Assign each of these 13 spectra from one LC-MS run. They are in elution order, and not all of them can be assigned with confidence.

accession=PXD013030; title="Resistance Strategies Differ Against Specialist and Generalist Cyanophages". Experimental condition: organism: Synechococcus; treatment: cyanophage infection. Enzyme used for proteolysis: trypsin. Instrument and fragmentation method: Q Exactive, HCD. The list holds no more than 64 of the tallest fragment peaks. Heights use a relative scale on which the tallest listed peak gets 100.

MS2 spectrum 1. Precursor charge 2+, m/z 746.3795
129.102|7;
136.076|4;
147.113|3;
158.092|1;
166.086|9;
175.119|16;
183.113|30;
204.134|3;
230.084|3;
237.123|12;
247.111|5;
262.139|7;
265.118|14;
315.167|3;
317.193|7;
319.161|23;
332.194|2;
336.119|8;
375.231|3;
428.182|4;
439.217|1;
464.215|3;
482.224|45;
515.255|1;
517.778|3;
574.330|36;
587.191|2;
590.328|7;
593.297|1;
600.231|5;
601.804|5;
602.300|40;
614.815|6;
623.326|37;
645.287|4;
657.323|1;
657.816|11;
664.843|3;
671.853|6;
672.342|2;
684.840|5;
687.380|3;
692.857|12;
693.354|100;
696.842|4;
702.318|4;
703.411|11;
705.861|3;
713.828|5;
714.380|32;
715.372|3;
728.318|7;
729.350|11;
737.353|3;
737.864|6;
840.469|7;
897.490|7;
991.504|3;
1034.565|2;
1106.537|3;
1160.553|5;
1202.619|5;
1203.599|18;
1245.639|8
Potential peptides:
1. VM[Oxidation]PNH[Carbamidomethyl]HLSQTVR (40%)
2. VM[Oxidation]PNHH[Carbamidomethyl]LSQTVR (35%)
Positional isomers that this scan does not fully resolve.
What each peak is (best match):
129.102|7 [?];
136.076|4 [?];
147.113|3 [?];
158.092|1 [y1-NH3];
166.086|9 [?];
175.119|16 [y1];
183.113|30 [b2-CH4SO];
204.134|3 [?];
230.084|3 [?];
237.123|12 [?];
247.111|5 [b2];
262.139|7 [?];
265.118|14 [?];
315.167|3 [?];
317.193|7 [?];
319.161|23 [?];
332.194|2 [?];
336.119|8 [?];
375.231|3 [y3];
428.182|4 [?];
439.217|1 [?];
464.215|3 [?];
482.224|45 [?];
515.255|1 [?];
517.778|3 [y8++];
574.330|36 [?];
587.191|2 [?];
590.328|7 [y5];
593.297|1 [?];
600.231|5 [?];
601.804|5 [?];
602.300|40 [?];
614.815|6 [y10-NH3++];
623.326|37 [y10++];
645.287|4 [?];
657.323|1 [?];
657.816|11 [?];
664.843|3 [y11-CH4SO++];
671.853|6 [?];
672.342|2 [?];
684.840|5 [?];
687.380|3 [?];
692.857|12 [?];
693.354|100 [?];
696.842|4 [y11++];
702.318|4 [?];
703.411|11 [y6];
705.861|3 [?];
713.828|5 [?];
714.380|32 [parent-CH4SO++];
715.372|3 [?];
728.318|7 [?];
729.350|11 [?];
737.353|3 [?];
737.864|6 [parent-NH3++];
840.469|7 [y7];
897.490|7 [?];
991.504|3 [?];
1034.565|2 [?];
1106.537|3 [?];
1160.553|5 [?];
1202.619|5 [?];
1203.599|18 [?];
1245.639|8 [y10]

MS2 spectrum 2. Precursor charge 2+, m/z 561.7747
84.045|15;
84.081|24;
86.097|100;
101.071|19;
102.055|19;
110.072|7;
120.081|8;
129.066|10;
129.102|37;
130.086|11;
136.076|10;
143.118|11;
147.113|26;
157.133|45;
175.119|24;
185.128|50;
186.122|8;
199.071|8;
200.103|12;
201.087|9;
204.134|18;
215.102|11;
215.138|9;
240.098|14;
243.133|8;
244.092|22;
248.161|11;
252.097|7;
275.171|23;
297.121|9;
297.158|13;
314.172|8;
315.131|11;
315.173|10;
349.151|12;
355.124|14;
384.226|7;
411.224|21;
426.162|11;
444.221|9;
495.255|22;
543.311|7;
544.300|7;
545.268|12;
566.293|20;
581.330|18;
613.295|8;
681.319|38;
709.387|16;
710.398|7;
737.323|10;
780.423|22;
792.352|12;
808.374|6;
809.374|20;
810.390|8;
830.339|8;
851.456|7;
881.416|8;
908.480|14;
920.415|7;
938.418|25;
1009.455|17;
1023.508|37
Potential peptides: not identified

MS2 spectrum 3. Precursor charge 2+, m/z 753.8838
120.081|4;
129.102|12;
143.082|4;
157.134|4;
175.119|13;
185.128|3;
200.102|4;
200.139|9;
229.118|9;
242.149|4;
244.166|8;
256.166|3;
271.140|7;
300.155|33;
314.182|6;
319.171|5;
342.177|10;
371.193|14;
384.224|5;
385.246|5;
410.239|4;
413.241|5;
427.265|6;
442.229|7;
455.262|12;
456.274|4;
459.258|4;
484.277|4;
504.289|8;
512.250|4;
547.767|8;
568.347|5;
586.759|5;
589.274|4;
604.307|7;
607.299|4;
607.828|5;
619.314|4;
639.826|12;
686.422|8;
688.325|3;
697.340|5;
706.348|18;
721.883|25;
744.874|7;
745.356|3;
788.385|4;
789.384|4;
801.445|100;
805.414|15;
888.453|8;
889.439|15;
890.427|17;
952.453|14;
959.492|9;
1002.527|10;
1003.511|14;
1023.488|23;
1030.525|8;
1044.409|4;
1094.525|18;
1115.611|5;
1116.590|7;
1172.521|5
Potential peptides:
1. IDALAAM[Oxidation]VSDSNKR (99%)
Mass error: +1.5 ppm
Bonds covered: 11 of 13
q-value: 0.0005
Peptide ends: one end was not made by the enzyme
What each peak is:
120.081|4 [?];
129.102|12 [?];
143.082|4 [?];
157.134|4 [?];
175.119|13 [y1];
185.128|3 [?];
200.102|4 [?];
200.139|9 [?];
229.118|9 [b2];
242.149|4 [?];
244.166|8 [?];
256.166|3 [ALA internal];
271.140|7 [?];
300.155|33 [b3];
314.182|6 [?];
319.171|5 [?];
342.177|10 [?];
371.193|14 [DALA internal];
384.224|5 [?];
385.246|5 [a4];
410.239|4 [?];
413.241|5 [b4];
427.265|6 [?];
442.229|7 [?];
455.262|12 [?];
456.274|4 [?];
459.258|4 [?];
484.277|4 [b5];
504.289|8 [y4];
512.250|4 [y9++];
547.767|8 [y10++];
568.347|5 [?];
586.759|5 [?];
589.274|4 [?];
604.307|7 [y11++];
607.299|4 [?];
607.828|5 [y12-CH4SO++];
619.314|4 [y5];
639.826|12 [y12++];
686.422|8 [?];
688.325|3 [?];
697.340|5 [y13++];
706.348|18 [y6];
721.883|25 [parent-CH4SO++];
744.874|7 [parent-H2O++];
745.356|3 [?];
788.385|4 [y7-NH3];
789.384|4 [?];
801.445|100 [?];
805.414|15 [y7];
888.453|8 [b9];
889.439|15 [?];
890.427|17 [?];
952.453|14 [y8];
959.492|9 [y9-CH4SO];
1002.527|10 [?];
1003.511|14 [?];
1023.488|23 [y9];
1030.525|8 [y10-CH4SO];
1044.409|4 [?];
1094.525|18 [y10];
1115.611|5 [?];
1116.590|7 [?];
1172.521|5 [?]

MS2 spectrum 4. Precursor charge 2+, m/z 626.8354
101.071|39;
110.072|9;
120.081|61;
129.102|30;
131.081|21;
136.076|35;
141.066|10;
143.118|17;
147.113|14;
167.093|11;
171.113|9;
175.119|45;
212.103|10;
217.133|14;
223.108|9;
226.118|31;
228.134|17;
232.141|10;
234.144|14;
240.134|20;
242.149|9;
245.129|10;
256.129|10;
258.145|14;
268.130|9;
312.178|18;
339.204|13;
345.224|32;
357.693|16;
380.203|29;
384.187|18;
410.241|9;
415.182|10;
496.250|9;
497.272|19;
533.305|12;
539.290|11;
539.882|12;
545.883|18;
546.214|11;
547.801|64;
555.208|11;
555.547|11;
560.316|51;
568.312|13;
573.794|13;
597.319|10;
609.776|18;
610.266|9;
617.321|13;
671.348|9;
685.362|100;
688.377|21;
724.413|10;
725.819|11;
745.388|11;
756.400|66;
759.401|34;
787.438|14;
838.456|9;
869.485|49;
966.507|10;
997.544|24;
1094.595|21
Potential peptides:
1. [Carbamidomethyl]-TPQLAPNEAVR (85%)
Mass error: -0.7 ppm
Bonds covered: 7 of 10
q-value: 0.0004
What each peak is:
101.071|39 [immonium Q];
110.072|9 [?];
120.081|61 [?];
129.102|30 [?];
131.081|21 [a1];
136.076|35 [?];
141.066|10 [?];
143.118|17 [?];
147.113|14 [?];
167.093|11 [?];
171.113|9 [?];
175.119|45 [y1];
212.103|10 [?];
217.133|14 [?];
223.108|9 [?];
226.118|31 [?];
228.134|17 [a2];
232.141|10 [?];
234.144|14 [?];
240.134|20 [?];
242.149|9 [?];
245.129|10 [?];
256.129|10 [b2];
258.145|14 [?];
268.130|9 [?];
312.178|18 [?];
339.204|13 [PQL internal];
345.224|32 [y3];
357.693|16 [?];
380.203|29 [?];
384.187|18 [b3];
410.241|9 [PQLA internal];
415.182|10 [?];
496.250|9 [?];
497.272|19 [b4];
533.305|12 [?];
539.290|11 [y10-NH3++];
539.882|12 [?];
545.883|18 [?];
546.214|11 [?];
547.801|64 [y10++];
555.208|11 [?];
555.547|11 [?];
560.316|51 [?];
568.312|13 [b5];
573.794|13 [?];
597.319|10 [?];
609.776|18 [?];
610.266|9 [?];
617.321|13 [?];
671.348|9 [?];
685.362|100 [y6];
688.377|21 [?];
724.413|10 [?];
725.819|11 [?];
745.388|11 [?];
756.400|66 [y7];
759.401|34 [?];
787.438|14 [?];
838.456|9 [?];
869.485|49 [y8];
966.507|10 [?];
997.544|24 [y9];
1094.595|21 [y10]

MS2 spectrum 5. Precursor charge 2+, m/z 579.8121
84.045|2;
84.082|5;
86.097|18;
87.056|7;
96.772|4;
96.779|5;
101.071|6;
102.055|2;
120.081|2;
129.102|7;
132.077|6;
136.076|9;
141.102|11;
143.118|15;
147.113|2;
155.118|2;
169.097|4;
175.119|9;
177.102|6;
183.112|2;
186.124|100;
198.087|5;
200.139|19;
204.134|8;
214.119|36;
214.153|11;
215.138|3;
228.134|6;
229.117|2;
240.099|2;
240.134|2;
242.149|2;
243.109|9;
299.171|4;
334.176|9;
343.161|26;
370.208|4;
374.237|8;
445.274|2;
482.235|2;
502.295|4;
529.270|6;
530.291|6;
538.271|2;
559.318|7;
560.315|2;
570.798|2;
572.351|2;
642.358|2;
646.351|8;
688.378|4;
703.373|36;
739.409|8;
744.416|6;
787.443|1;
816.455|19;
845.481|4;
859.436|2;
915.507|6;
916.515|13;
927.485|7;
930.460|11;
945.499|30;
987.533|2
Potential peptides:
1. [Carbamidomethyl]-GVELGSGGAGLGK (70%)
What each peak is:
84.045|2 [immonium E-H2O];
84.082|5 [immonium K-NH3];
86.097|18 [immonium L/I];
87.056|7 [a1];
96.772|4 [?];
96.779|5 [?];
101.071|6 [?];
102.055|2 [immonium E];
120.081|2 [?];
129.102|7 [y1-H2O];
132.077|6 [?];
136.076|9 [?];
141.102|11 [?];
143.118|15 [?];
147.113|2 [y1];
155.118|2 [?];
169.097|4 [?];
175.119|9 [?];
177.102|6 [?];
183.112|2 [?];
186.124|100 [a2];
198.087|5 [?];
200.139|19 [?];
204.134|8 [y2];
214.119|36 [b2];
214.153|11 [?];
215.138|3 [?];
228.134|6 [GLG internal];
229.117|2 [VE internal];
240.099|2 [?];
240.134|2 [?];
242.149|2 [AGL internal];
243.109|9 [GGAG internal];
299.171|4 [GAGL internal];
334.176|9 [?];
343.161|26 [b3];
370.208|4 [?];
374.237|8 [y4];
445.274|2 [y5];
482.235|2 [?];
502.295|4 [y6];
529.270|6 [?];
530.291|6 [?];
538.271|2 [?];
559.318|7 [y7];
560.315|2 [?];
570.798|2 [parent-H2O++];
572.351|2 [?];
642.358|2 [?];
646.351|8 [y8];
688.378|4 [?];
703.373|36 [y9];
739.409|8 [?];
744.416|6 [?];
787.443|1 [?];
816.455|19 [y10];
845.481|4 [?];
859.436|2 [?];
915.507|6 [?];
916.515|13 [?];
927.485|7 [y11-H2O];
930.460|11 [?];
945.499|30 [y11];
987.533|2 [?]

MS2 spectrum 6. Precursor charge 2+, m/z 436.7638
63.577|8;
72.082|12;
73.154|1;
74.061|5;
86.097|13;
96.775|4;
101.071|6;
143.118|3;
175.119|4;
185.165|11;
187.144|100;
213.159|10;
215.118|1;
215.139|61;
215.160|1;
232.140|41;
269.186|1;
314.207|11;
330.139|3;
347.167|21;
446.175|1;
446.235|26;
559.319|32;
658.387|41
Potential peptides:
1. VITIVD[Carbamidomethyl]R (60%)
What each peak is:
63.577|8 [?];
72.082|12 [immonium V];
73.154|1 [?];
74.061|5 [immonium T];
86.097|13 [immonium L/I];
96.775|4 [?];
101.071|6 [?];
143.118|3 [?];
175.119|4 [y1];
185.165|11 [a2];
187.144|100 [?];
213.159|10 [b2];
215.118|1 [?];
215.139|61 [?];
215.160|1 [?];
232.140|41 [?];
269.186|1 [?];
314.207|11 [b3];
330.139|3 [y2-NH3];
347.167|21 [y2];
446.175|1 [?];
446.235|26 [y3];
559.319|32 [y4];
658.387|41 [?]

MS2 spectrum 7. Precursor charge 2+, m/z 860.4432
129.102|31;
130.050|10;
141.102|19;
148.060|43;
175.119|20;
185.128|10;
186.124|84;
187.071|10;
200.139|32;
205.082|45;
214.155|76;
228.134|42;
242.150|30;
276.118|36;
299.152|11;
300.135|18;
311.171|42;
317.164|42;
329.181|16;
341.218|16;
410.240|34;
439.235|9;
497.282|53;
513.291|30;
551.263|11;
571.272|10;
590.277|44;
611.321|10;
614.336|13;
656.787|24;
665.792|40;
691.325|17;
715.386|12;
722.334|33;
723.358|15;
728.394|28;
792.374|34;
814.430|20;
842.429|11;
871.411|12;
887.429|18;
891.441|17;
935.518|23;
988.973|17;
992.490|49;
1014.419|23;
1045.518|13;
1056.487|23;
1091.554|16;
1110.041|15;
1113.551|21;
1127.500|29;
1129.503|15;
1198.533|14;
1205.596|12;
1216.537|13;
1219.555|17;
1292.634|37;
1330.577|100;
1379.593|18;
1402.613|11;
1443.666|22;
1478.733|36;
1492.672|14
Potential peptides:
1. [Carbamidomethyl]-AISVSNVTVTTPDGSSK (65%)
What each peak is:
129.102|31 [y1-H2O];
130.050|10 [?];
141.102|19 [?];
148.060|43 [?];
175.119|20 [?];
185.128|10 [?];
186.124|84 [?];
187.071|10 [?];
200.139|32 [?];
205.082|45 [?];
214.155|76 [a2];
228.134|42 [?];
242.150|30 [b2];
276.118|36 [?];
299.152|11 [?];
300.135|18 [?];
311.171|42 [b3-H2O];
317.164|42 [?];
329.181|16 [b3];
341.218|16 [?];
410.240|34 [b4-H2O];
439.235|9 [?];
497.282|53 [?];
513.291|30 [?];
551.263|11 [?];
571.272|10 [?];
590.277|44 [y6];
611.321|10 [?];
614.336|13 [?];
656.787|24 [?];
665.792|40 [?];
691.325|17 [y7];
715.386|12 [?];
722.334|33 [?];
723.358|15 [?];
728.394|28 [b7];
792.374|34 [y8];
814.430|20 [?];
842.429|11 [?];
871.411|12 [?];
887.429|18 [?];
891.441|17 [y9];
935.518|23 [?];
988.973|17 [?];
992.490|49 [y10];
1014.419|23 [?];
1045.518|13 [?];
1056.487|23 [?];
1091.554|16 [y11];
1110.041|15 [?];
1113.551|21 [?];
1127.500|29 [?];
1129.503|15 [?];
1198.533|14 [?];
1205.596|12 [y12];
1216.537|13 [?];
1219.555|17 [?];
1292.634|37 [y13];
1330.577|100 [?];
1379.593|18 [?];
1402.613|11 [?];
1443.666|22 [?];
1478.733|36 [y15];
1492.672|14 [?]

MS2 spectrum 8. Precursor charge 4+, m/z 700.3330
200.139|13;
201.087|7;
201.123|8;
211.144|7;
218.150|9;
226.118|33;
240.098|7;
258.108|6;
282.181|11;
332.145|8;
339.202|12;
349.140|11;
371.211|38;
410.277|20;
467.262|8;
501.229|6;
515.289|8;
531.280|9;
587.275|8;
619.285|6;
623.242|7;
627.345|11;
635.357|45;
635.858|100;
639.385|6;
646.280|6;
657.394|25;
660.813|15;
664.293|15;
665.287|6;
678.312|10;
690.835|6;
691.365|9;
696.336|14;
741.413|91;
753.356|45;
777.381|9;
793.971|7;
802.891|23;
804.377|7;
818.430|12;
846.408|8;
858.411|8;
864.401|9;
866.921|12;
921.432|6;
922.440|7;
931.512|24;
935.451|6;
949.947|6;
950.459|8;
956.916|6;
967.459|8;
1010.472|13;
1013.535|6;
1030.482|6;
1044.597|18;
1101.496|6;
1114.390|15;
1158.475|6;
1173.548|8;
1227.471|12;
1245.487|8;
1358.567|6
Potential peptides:
1. VTGDQYISAEQVNAFC[Carbamidomethyl]GSKPEPEAAK at M+2 (98%)
Bonds covered: 15 of 25
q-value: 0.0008
What each peak is:
200.139|13 [y2-H2O];
201.087|7 [?];
201.123|8 [b2];
211.144|7 [?];
218.150|9 [y2];
226.118|33 [?];
240.098|7 [?];
258.108|6 [?];
282.181|11 [?];
332.145|8 [?];
339.202|12 [?];
349.140|11 [?];
371.211|38 [?];
410.277|20 [?];
467.262|8 [?];
501.229|6 [b5];
515.289|8 [y5];
531.280|9 [?];
587.275|8 [y11++];
619.285|6 [?];
623.242|7 [?];
627.345|11 [?];
635.357|45 [?];
635.858|100 [?];
639.385|6 [?];
646.280|6 [b6-H2O];
657.394|25 [?];
660.813|15 [y12++];
664.293|15 [b6];
665.287|6 [?];
678.312|10 [?];
690.835|6 [?];
691.365|9 [?];
696.336|14 [y13++];
741.413|91 [?];
753.356|45 [y14++];
777.381|9 [b7];
793.971|7 [?];
802.891|23 [y15++];
804.377|7 [?];
818.430|12 [?];
846.408|8 [b8-H2O];
858.411|8 [y16-NH3++];
864.401|9 [b8];
866.921|12 [y16++];
921.432|6 [?];
922.440|7 [y17-H2O++];
931.512|24 [?];
935.451|6 [b9];
949.947|6 [?];
950.459|8 [?];
956.916|6 [?];
967.459|8 [?];
1010.472|13 [y19++];
1013.535|6 [y10];
1030.482|6 [?];
1044.597|18 [?];
1101.496|6 [?];
1114.390|15 [?];
1158.475|6 [?];
1173.548|8 [y11];
1227.471|12 [?];
1245.487|8 [?];
1358.567|6 [?]

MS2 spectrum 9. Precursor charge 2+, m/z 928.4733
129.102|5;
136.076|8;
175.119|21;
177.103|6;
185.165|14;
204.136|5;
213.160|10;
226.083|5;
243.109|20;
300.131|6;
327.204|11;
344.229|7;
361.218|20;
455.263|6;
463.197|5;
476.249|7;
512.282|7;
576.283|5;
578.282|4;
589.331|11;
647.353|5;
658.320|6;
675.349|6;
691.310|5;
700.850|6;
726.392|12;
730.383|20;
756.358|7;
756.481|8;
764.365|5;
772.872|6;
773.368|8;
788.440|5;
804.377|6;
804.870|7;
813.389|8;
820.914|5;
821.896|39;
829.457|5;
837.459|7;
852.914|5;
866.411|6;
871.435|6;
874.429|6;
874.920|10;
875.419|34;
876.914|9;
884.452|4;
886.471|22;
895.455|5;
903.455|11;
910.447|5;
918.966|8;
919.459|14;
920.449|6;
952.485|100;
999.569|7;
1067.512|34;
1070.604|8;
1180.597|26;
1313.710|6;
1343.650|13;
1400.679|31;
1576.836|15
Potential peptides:
1. LVNQGYLDPEHLDSVR at M+1 (99%)
Bonds covered: 13 of 15
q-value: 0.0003
What each peak is:
129.102|5 [?];
136.076|8 [immonium Y];
175.119|21 [y1];
177.103|6 [?];
185.165|14 [a2];
204.136|5 [?];
213.160|10 [b2];
226.083|5 [?];
243.109|20 [NQ internal];
300.131|6 [NQG internal];
327.204|11 [b3];
344.229|7 [?];
361.218|20 [y3];
455.263|6 [b4];
463.197|5 [NQGY internal];
476.249|7 [y4];
512.282|7 [b5];
576.283|5 [?];
578.282|4 [?];
589.331|11 [y5];
647.353|5 [a6];
658.320|6 [b6-NH3];
675.349|6 [b6];
691.310|5 [?];
700.850|6 [y12++];
726.392|12 [y6];
730.383|20 [?];
756.358|7 [y13-NH3++];
756.481|8 [?];
764.365|5 [?];
772.872|6 [?];
773.368|8 [?];
788.440|5 [b7];
804.377|6 [?];
804.870|7 [?];
813.389|8 [y14-NH3++];
820.914|5 [?];
821.896|39 [y14++];
829.457|5 [?];
837.459|7 [?];
852.914|5 [?];
866.411|6 [?];
871.435|6 [y15++];
874.429|6 [?];
874.920|10 [?];
875.419|34 [?];
876.914|9 [?];
884.452|4 [?];
886.471|22 [?];
895.455|5 [?];
903.455|11 [b8];
910.447|5 [?];
918.966|8 [parent-H2O++];
919.459|14 [parent-NH3++];
920.449|6 [?];
952.485|100 [y8];
999.569|7 [?];
1067.512|34 [y9];
1070.604|8 [?];
1180.597|26 [y10];
1313.710|6 [?];
1343.650|13 [y11];
1400.679|31 [y12];
1576.836|15 [?]

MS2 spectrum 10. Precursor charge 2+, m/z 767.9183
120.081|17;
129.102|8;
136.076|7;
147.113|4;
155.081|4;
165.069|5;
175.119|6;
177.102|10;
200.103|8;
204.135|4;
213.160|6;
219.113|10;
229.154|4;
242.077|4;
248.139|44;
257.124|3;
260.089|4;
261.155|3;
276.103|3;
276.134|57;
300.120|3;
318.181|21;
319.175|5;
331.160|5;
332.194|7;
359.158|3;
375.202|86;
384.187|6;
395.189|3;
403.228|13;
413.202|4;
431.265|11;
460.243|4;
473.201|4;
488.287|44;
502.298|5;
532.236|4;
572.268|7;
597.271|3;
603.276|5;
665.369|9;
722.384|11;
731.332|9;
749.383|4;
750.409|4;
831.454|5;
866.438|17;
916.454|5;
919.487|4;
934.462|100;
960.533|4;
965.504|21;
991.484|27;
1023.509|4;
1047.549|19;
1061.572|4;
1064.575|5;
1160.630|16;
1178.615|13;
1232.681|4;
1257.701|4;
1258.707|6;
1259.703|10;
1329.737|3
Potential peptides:
1. [Carbamidomethyl]-AFVLIPDGYVAQGK (75%)
What each peak is:
120.081|17 [immonium F];
129.102|8 [y1-H2O];
136.076|7 [immonium Y];
147.113|4 [y1];
155.081|4 [?];
165.069|5 [?];
175.119|6 [?];
177.102|10 [?];
200.103|8 [AQ internal];
204.135|4 [y2];
213.160|6 [VL internal];
219.113|10 [?];
229.154|4 [?];
242.077|4 [?];
248.139|44 [a2];
257.124|3 [AQG internal];
260.089|4 [?];
261.155|3 [?];
276.103|3 [?];
276.134|57 [b2];
300.120|3 [?];
318.181|21 [?];
319.175|5 [?];
331.160|5 [?];
332.194|7 [y3];
359.158|3 [?];
375.202|86 [b3];
384.187|6 [?];
395.189|3 [?];
403.228|13 [y4];
413.202|4 [?];
431.265|11 [?];
460.243|4 [?];
473.201|4 [?];
488.287|44 [b4];
502.298|5 [y5];
532.236|4 [PDGYV internal];
572.268|7 [?];
597.271|3 [?];
603.276|5 [PDGYVA internal];
665.369|9 [?];
722.384|11 [y7];
731.332|9 [?];
749.383|4 [?];
750.409|4 [?];
831.454|5 [?];
866.438|17 [?];
916.454|5 [y9-H2O];
919.487|4 [?];
934.462|100 [y9];
960.533|4 [?];
965.504|21 [?];
991.484|27 [?];
1023.509|4 [?];
1047.549|19 [y10];
1061.572|4 [?];
1064.575|5 [?];
1160.630|16 [y11];
1178.615|13 [?];
1232.681|4 [?];
1257.701|4 [?];
1258.707|6 [?];
1259.703|10 [y12];
1329.737|3 [?]

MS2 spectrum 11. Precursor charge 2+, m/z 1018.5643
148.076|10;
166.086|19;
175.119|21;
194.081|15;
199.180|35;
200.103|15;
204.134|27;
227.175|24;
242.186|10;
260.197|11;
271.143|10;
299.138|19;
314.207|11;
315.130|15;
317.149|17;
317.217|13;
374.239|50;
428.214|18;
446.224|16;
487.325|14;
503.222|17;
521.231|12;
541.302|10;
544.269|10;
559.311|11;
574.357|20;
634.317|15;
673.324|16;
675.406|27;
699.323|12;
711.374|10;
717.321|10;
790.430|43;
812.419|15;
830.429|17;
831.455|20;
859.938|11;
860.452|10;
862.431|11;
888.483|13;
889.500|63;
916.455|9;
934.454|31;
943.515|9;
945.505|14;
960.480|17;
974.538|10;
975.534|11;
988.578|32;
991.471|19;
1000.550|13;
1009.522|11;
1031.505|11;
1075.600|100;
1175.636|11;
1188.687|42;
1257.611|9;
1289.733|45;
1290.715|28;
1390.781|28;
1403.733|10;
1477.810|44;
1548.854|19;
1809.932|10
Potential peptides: no peptide assigned

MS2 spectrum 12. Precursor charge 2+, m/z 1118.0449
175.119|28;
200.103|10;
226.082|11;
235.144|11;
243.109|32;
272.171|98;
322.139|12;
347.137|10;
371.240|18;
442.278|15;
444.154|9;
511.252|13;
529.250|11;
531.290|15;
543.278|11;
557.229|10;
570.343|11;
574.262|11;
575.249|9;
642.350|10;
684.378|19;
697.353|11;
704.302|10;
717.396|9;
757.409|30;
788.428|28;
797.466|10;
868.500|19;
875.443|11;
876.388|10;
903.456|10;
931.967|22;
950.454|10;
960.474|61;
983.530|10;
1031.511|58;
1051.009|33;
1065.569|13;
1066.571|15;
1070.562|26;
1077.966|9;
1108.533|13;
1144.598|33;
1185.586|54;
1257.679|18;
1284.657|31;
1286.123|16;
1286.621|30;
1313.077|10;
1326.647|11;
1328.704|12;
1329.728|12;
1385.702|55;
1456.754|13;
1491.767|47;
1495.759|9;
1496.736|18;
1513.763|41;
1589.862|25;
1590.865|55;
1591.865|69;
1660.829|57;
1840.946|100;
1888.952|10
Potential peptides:
1. AAGM[Oxidation]NLFQTVDSDALNQAVPR at M+1 (50%)
2. AAGM[Oxidation]N[Deamidated]LFQTVDSDALNQAVPR (35%)
Either deamidation, or the instrument picked a heavier isotope.
What each peak is (best match):
175.119|28 [y1];
200.103|10 [b3];
226.082|11 [?];
235.144|11 [?];
243.109|32 [NQ internal];
272.171|98 [y2];
322.139|12 [?];
347.137|10 [b4];
371.240|18 [y3];
442.278|15 [y4];
444.154|9 [b5-NH3];
511.252|13 [?];
529.250|11 [?];
531.290|15 [?];
543.278|11 [?];
557.229|10 [?];
570.343|11 [?];
574.262|11 [b6];
575.249|9 [?];
642.350|10 [?];
684.378|19 [y6];
697.353|11 [?];
704.302|10 [b7-NH3];
717.396|9 [?];
757.409|30 [?];
788.428|28 [?];
797.466|10 [y7];
868.500|19 [y8];
875.443|11 [?];
876.388|10 [?];
903.456|10 [?];
931.967|22 [?];
950.454|10 [?];
960.474|61 [?];
983.530|10 [y9];
1031.511|58 [?];
1051.009|33 [?];
1065.569|13 [?];
1066.571|15 [?];
1070.562|26 [y10];
1077.966|9 [?];
1108.533|13 [parent-H2O++];
1144.598|33 [?];
1185.586|54 [y11];
1257.679|18 [?];
1284.657|31 [y12];
1286.123|16 [?];
1286.621|30 [?];
1313.077|10 [?];
1326.647|11 [?];
1328.704|12 [?];
1329.728|12 [?];
1385.702|55 [y13];
1456.754|13 [?];
1491.767|47 [?];
1495.759|9 [y14-H2O];
1496.736|18 [y14-NH3];
1513.763|41 [y14];
1589.862|25 [?];
1590.865|55 [?];
1591.865|69 [?];
1660.829|57 [y15];
1840.946|100 [?];
1888.952|10 [?]

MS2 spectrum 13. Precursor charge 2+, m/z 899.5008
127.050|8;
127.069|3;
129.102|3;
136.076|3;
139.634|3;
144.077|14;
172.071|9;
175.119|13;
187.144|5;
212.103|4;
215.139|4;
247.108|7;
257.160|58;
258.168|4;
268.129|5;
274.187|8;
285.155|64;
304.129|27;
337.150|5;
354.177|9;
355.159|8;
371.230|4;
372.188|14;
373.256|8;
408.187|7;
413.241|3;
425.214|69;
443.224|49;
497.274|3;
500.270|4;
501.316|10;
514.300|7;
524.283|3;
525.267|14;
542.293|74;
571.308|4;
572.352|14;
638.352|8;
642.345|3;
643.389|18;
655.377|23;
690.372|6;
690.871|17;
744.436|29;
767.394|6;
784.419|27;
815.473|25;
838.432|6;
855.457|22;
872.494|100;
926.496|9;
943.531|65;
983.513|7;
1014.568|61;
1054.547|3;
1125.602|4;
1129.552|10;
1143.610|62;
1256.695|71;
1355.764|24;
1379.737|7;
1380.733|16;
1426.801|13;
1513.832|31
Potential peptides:
1. [Carbamidomethyl]-NLSAVLEAAGATAAQVVR (35%)
What each peak is:
127.050|8 [?];
127.069|3 [?];
129.102|3 [?];
136.076|3 [?];
139.634|3 [?];
144.077|14 [a1];
172.071|9 [b1];
175.119|13 [y1];
187.144|5 [?];
212.103|4 [?];
215.139|4 [?];
247.108|7 [?];
257.160|58 [a2];
258.168|4 [?];
268.129|5 [b2-NH3];
274.187|8 [y2];
285.155|64 [b2];
304.129|27 [?];
337.150|5 [?];
354.177|9 [b3-H2O];
355.159|8 [b3-NH3];
371.230|4 [LSAV internal];
372.188|14 [b3];
373.256|8 [y3];
408.187|7 [?];
413.241|3 [AVLE internal];
425.214|69 [b4-H2O];
443.224|49 [b4];
497.274|3 [?];
500.270|4 [?];
501.316|10 [y4];
514.300|7 [a5];
524.283|3 [b5-H2O];
525.267|14 [b5-NH3];
542.293|74 [b5];
571.308|4 [?];
572.352|14 [y5];
638.352|8 [b6-NH3];
642.345|3 [?];
643.389|18 [y6];
655.377|23 [b6];
690.372|6 [?];
690.871|17 [?];
744.436|29 [y7];
767.394|6 [b7-NH3];
784.419|27 [b7];
815.473|25 [y8];
838.432|6 [b8-NH3];
855.457|22 [b8];
872.494|100 [y9];
926.496|9 [b9];
943.531|65 [y10];
983.513|7 [b10];
1014.568|61 [y11];
1054.547|3 [b11];
1125.602|4 [y12-H2O];
1129.552|10 [?];
1143.610|62 [y12];
1256.695|71 [y13];
1355.764|24 [y14];
1379.737|7 [?];
1380.733|16 [?];
1426.801|13 [y15];
1513.832|31 [y16]